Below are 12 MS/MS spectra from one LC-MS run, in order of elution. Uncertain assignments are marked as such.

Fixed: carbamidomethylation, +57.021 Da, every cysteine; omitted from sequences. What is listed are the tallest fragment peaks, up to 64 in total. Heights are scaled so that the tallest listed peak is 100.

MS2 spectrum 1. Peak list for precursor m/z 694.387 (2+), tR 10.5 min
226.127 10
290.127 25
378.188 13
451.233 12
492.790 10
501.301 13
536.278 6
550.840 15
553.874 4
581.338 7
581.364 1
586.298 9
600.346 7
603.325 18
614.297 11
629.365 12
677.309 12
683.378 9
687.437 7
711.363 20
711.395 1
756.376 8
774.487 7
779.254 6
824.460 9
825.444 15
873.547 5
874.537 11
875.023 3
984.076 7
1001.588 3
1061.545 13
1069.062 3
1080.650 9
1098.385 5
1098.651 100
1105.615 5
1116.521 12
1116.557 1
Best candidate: M[+15.9949]AAPQVSAEVLKK, good
Fragment assignments:
y6: 687.437
y7: 774.487
y8: 873.547
y9: 1001.588
y9++: 501.301
y10: 1098.651
b6: 614.297
y9-NH3++: 492.790
y10-H2O: 1080.650
b5-CH4SO: 451.233
a6: 586.298

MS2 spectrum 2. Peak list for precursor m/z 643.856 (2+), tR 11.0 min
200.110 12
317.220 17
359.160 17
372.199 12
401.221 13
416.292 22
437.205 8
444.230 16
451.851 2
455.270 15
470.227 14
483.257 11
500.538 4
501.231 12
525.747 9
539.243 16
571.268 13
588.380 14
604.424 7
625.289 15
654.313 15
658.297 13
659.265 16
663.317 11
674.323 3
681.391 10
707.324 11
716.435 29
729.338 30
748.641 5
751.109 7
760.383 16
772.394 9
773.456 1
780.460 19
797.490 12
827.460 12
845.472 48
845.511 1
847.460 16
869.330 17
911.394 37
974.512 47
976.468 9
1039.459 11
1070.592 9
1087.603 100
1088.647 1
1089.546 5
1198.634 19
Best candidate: AQLEEAGATVAVK, firm
Fragment assignments:
y3: 317.220
y4: 416.292
y6: 588.380
y8: 716.435
y9: 845.472
y10: 974.512
y11: 1087.603
b5: 571.268
y9-H2O: 827.460
y11-NH3: 1070.592
y12-NH3: 1198.634
b6-NH3: 625.289

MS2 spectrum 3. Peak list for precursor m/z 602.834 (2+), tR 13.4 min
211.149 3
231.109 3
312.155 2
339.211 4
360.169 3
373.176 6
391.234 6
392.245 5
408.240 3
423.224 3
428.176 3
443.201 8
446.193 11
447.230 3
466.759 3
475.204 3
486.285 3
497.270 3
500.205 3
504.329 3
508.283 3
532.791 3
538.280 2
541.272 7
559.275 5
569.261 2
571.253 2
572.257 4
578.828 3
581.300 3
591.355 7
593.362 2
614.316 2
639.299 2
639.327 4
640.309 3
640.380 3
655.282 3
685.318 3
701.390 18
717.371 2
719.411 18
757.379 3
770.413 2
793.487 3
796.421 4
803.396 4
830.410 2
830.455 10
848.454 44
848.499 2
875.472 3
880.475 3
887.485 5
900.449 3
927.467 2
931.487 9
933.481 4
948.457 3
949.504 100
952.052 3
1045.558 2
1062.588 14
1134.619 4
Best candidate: AAITEQSIMLK, firm
Fragment assignments:
y3: 391.234
y4: 504.329
y5: 591.355
y6: 719.411
y7: 848.454
y8: 949.504
y9: 1062.588
b6: 614.316
y7-H2O: 830.455
y8-H2O: 931.487
y9-NH3: 1045.558
b8-H2O: 796.421
b9-H2O: 927.467

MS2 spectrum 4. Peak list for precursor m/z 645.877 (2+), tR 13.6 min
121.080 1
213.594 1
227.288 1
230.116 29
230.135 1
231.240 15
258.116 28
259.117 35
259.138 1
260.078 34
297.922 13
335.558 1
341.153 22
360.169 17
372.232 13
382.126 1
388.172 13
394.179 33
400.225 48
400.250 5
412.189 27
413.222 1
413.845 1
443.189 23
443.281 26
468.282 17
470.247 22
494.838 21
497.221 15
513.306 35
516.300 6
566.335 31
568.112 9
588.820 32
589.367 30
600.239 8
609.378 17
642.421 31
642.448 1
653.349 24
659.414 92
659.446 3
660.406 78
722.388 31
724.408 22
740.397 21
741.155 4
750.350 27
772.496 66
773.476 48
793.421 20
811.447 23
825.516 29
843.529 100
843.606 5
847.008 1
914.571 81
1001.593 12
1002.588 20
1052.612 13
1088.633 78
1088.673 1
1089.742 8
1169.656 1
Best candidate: TTSSAAIASGLALK, good
Fragment assignments:
y7: 659.414
y8: 772.496
y9: 843.529
y10: 914.571
y11: 1001.593
y12: 1088.633
y9-H2O: 825.516
internal SAA: 230.116

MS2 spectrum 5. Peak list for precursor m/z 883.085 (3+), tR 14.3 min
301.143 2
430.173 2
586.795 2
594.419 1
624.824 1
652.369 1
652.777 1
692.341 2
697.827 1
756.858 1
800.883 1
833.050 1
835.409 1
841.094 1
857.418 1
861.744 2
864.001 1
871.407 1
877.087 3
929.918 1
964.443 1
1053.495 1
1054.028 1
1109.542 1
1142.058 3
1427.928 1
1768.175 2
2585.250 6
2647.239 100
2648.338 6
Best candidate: HYEIVFM[+15.9949]VHPDQSEQVAGM[+15.9949]IER, tentative
Fragment assignments:
y6: 692.341
y16++: 929.918
y19++: 1109.542
b3: 430.173
b12++: 756.858
parent-H2O+++: 877.087
parent: 2647.239

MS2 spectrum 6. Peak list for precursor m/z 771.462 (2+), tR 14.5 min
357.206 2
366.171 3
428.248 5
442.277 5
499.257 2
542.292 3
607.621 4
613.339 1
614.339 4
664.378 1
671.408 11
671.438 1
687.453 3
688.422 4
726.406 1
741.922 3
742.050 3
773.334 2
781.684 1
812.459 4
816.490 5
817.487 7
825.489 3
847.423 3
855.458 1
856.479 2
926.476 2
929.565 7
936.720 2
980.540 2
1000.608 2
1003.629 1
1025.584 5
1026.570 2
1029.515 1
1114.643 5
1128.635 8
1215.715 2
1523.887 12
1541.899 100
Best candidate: AEKVNALEAVVIASK, tentative or AEKVNALEAVVLASK, tentative
Fragment assignments (first sequence):
y7: 687.453
y8: 816.490
y9: 929.565
y10: 1000.608
y11: 1114.643
y13++: 671.408
b4: 428.248
b5: 542.292
b6: 613.339
b7: 726.406
b8: 855.458
b9: 926.476

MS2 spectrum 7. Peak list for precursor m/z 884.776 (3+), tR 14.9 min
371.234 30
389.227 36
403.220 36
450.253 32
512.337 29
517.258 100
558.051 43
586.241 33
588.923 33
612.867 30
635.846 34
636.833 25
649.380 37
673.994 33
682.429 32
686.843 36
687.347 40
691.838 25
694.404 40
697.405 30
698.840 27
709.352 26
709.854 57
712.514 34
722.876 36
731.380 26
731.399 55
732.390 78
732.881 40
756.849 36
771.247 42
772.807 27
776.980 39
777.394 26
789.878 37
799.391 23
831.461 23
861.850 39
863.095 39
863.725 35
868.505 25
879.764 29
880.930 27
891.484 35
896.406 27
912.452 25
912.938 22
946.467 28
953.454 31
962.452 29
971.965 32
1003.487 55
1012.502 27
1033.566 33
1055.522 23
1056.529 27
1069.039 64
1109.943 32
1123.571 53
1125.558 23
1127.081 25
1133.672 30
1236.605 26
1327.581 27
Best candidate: NVRPVTQQAEFM[+15.9949]YQNVTLNPMR, good
Fragment assignments:
y3: 403.220
y4: 517.258
y6: 731.380
y11++: 691.838
b10: 1123.571
b11++: 635.846
b12++: 709.352
b19++: 1125.558
y9-NH3: 1055.522
y12-NH3++: 756.849
b4-NH3: 450.253
b6-H2O: 649.380
b7-H2O++: 389.227
b17-NH3++: 1003.487
y9-NH3 13C: 1056.529

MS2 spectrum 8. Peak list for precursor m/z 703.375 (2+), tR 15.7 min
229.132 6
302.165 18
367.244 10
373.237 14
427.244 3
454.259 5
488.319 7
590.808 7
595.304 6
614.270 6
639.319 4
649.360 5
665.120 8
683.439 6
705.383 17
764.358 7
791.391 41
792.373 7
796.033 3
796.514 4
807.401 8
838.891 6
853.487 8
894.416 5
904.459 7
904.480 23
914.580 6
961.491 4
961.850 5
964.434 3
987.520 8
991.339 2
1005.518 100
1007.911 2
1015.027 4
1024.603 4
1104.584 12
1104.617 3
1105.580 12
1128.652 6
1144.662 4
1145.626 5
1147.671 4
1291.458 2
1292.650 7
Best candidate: LGMVTISDVEVSR, good
Fragment assignments:
y7: 791.391
y8: 904.480
y9: 1005.518
y10: 1104.584
y12: 1292.650
y9-H2O: 987.520
y10 13C: 1105.580

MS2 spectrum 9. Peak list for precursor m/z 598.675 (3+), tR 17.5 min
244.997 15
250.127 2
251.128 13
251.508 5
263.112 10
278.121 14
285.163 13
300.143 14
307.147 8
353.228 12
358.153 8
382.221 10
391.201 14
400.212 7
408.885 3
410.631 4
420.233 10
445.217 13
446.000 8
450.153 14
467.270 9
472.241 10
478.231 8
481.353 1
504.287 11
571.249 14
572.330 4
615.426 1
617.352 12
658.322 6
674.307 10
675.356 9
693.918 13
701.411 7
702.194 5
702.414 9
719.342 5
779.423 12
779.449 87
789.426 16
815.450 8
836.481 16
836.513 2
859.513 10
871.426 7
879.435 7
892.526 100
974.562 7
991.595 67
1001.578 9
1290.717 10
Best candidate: NYLLGNQVIFDTLKR, firm
Fragment assignments:
y6: 779.449
y7: 892.526
y8: 991.595
y10++: 617.352
y11: 1290.717
y12++: 702.414
b2: 278.121
b3: 391.201
b4: 504.287
b6: 675.356
y8-NH3: 974.562
b6-NH3: 658.322

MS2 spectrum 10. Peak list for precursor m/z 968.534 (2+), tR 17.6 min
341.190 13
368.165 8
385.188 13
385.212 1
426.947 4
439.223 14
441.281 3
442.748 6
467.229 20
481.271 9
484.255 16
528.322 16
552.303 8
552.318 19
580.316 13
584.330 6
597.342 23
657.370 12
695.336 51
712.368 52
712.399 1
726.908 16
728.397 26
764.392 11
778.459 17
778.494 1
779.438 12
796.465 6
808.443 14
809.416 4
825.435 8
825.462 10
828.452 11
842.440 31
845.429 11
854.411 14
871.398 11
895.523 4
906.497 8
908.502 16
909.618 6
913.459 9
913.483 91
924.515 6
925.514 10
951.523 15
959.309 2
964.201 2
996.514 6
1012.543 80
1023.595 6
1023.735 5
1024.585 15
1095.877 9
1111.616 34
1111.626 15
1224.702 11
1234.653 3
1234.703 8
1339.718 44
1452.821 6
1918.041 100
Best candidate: QQQVLDIVVANAEGINPK, firm
Fragment assignments:
y5: 528.322
y6: 657.370
y7: 728.397
y8: 842.440
y9: 913.483
y10: 1012.543
y11: 1111.616
y12: 1224.702
y13: 1339.718
y14: 1452.821
y14++: 726.908
b3: 385.188
b4: 484.255
b5: 597.342
b6: 712.368
b7: 825.435
b8: 924.515
b9: 1023.595
y3-NH3: 341.190
b3-NH3: 368.165
b4-NH3: 467.229
b5-NH3: 580.316
b6-NH3: 695.336
b8-H2O: 906.497

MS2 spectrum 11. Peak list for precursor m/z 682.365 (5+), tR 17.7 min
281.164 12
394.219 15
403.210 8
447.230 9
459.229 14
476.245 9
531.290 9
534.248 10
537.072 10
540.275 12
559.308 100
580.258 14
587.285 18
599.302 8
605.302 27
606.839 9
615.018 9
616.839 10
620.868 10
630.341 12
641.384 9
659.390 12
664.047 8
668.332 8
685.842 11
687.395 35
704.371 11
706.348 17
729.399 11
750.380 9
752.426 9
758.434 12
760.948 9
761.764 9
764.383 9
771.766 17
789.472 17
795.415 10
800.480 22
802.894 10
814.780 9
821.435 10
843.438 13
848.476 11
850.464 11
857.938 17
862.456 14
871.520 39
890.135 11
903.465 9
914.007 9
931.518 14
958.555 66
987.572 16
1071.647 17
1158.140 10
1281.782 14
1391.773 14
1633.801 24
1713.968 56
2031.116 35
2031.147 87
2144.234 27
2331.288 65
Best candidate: VETFQVTGSEGELGIFHGHTPLLSAIKPGMVR, good
Fragment assignments:
y5: 559.308
y6: 687.395
y7: 800.480
y8: 871.520
y9: 958.555
y10: 1071.647
y12: 1281.782
y12++: 641.384
y16: 1713.968
y18++: 987.572
y19: 2031.147
y20: 2144.234
y21+++: 758.434
b5: 605.302
b6: 704.371
y16-H2O++: 848.476
b4-H2O: 459.229
b5-H2O: 587.285

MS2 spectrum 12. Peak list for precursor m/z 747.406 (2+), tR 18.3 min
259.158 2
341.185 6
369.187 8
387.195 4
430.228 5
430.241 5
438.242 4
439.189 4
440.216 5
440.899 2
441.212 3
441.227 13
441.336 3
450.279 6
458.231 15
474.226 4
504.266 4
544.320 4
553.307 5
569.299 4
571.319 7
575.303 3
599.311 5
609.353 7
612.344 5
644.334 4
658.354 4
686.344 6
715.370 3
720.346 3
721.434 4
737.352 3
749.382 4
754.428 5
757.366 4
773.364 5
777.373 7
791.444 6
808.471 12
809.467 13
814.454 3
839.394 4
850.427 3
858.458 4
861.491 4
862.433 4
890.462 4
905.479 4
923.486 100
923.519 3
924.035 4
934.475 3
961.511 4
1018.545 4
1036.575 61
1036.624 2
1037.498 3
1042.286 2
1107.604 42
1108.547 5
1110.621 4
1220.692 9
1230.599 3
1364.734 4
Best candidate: ESGLAIDSLASGFVK, firm
Fragment assignments:
y4: 450.279
y7: 721.434
y8: 808.471
y9: 923.486
y10: 1036.575
y11: 1107.604
y12: 1220.692
y14: 1364.734
b4: 387.195
b5: 458.231
b6: 571.319
b7: 686.344
b8: 773.364
y8-NH3: 791.444
y9-H2O: 905.479
y10-H2O: 1018.545
b4-H2O: 369.187
b5-H2O: 440.216
b6-H2O: 553.307
b13-H2O: 1230.599

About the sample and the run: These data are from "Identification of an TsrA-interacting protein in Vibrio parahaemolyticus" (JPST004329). The study asks how the small protein TsrA represses the type III secretion system 2 regulator VtrB in Vibrio parahaemolyticus. His-tagged TsrA on Ni-NTA beads was incubated with bacterial lysate, and a co-purifying band of about 17 kDa was cut from an SDS-PAGE gel and identified by LC-MS/MS. Conditions of this sample: organism: Vibrio parahaemolyticus; strain: RIMD2210633. The proteins had been digested by trypsin.